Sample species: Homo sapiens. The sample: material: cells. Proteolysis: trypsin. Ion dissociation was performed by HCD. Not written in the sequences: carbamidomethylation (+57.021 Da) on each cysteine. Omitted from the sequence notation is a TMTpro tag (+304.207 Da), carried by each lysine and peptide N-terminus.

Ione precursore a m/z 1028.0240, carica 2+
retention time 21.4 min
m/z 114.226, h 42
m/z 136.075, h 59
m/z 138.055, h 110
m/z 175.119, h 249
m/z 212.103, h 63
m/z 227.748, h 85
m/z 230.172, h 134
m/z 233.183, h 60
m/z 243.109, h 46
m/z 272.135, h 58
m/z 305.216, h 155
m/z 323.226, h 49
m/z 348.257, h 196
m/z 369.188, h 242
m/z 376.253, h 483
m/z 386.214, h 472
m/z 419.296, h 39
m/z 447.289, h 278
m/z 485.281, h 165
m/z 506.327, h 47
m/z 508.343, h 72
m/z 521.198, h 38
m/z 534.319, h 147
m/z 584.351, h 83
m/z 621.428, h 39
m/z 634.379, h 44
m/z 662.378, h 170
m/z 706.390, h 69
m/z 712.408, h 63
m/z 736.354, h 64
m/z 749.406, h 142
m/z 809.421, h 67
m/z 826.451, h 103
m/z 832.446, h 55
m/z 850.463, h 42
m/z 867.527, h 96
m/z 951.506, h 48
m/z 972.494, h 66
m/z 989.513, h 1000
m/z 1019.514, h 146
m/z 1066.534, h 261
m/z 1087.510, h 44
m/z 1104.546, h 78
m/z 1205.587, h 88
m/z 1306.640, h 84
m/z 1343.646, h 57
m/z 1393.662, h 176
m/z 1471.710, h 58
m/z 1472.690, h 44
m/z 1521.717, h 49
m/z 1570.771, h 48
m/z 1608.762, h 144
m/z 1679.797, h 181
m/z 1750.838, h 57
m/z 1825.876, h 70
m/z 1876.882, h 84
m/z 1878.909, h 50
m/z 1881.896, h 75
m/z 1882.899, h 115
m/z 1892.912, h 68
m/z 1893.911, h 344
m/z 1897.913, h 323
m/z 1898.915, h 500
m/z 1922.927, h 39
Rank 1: AASQSTTDYNQVVPNR (confidence 99%)
Modifications: only the fixed ones; Elemental formula: C80[13C]7H140N24[15N]2O31; Monoisotopic mass: 2054.0353 Da; Precursor mass error: -0.9 ppm; Share of listed intensity explained: 70%; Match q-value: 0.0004; Neutral mass: 2054.033 Da
Explained peaks: 136.075: imm(Y) | 175.119: y1 | 212.103: int. PN | 243.109: int. NQ | 272.135: y2-NH3 | 305.216: intact tag | 348.257: a1 | 369.188: y3-NH3 | 376.253: b1 | 386.214: y3 | 419.296: a2 | 447.289: b2 | 485.281: y4 | 506.327: a3 | 521.198: int. DYNQ | 534.319: b3 | 584.351: y5 | 634.379: a4 | 662.378: b4 | 712.408: y6 | 749.406: b5 | 809.421: y7-NH3 | 826.451: y7 | 832.446: b6-H2O | 850.463: b6 | 951.506: b7 | 972.494: y8-NH3 | 989.513: y8 | 1019.514: precursor-NH3++ | 1066.534: b8 | 1087.510: y9-NH3 | 1104.546: y9 | 1205.587: y10 | 1306.640: y11 | 1343.646: b10 | 1393.662: y12 | 1471.710: b11 | 1521.717: y13 | 1570.771: b12 | 1608.762: y14 | 1679.797: y15